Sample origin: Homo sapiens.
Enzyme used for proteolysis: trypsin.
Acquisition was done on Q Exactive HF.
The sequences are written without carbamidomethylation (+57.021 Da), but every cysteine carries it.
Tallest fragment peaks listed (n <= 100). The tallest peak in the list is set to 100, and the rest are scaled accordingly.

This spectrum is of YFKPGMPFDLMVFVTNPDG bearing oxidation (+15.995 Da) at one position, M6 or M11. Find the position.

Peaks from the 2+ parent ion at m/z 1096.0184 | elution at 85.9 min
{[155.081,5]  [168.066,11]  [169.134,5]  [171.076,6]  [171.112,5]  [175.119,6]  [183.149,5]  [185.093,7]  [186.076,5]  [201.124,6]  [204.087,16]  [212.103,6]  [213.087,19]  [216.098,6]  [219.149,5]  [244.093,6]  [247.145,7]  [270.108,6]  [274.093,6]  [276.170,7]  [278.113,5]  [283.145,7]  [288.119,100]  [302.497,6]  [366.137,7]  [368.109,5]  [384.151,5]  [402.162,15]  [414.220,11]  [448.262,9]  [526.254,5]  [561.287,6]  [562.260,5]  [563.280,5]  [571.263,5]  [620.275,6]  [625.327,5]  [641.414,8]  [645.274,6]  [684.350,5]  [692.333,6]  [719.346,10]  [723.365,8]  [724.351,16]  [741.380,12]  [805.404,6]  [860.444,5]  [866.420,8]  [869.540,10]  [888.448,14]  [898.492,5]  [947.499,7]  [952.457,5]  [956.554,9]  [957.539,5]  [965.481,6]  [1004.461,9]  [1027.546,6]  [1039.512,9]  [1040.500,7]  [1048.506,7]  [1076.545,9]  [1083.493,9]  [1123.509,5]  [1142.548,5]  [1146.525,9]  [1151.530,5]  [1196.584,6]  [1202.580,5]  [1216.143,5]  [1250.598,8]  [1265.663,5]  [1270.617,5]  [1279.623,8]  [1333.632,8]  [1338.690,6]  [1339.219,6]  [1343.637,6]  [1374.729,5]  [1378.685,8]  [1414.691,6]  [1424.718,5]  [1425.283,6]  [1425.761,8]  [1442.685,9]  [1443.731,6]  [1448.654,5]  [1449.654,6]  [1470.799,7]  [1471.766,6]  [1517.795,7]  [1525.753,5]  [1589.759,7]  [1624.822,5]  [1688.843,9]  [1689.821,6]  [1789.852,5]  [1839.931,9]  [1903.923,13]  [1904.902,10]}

Agreement with b6 at 724.351, b9 at 1083.493 and b10 at 1196.584 is found for M11 but not for M6. YFKPGMPFDLM(ox)VFVTNPDG, modified at M11.

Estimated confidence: 99%
Fragment matches:
y3-H2O 270.11
a2 283.15
y3 288.12
y4-H2O 384.15
y4 402.16
internal-KPGM 414.22
internal-PFDLM(ox) 620.28
internal-PGMPFD 645.27
internal-PFDLM(ox)V 719.35
b6 724.35
b16²⁺ 952.46
b9 1083.49
b10 1196.58
b11-CH4SO 1279.62
b11 1343.64
b12-CH4SO 1378.69
a12 1414.69
b12 1442.69
y13-H2O 1449.65
b13-CH4SO 1525.75
b13 1589.76
b14-CH4SO 1624.82
b14 1688.84
b15 1789.85
b16 1903.92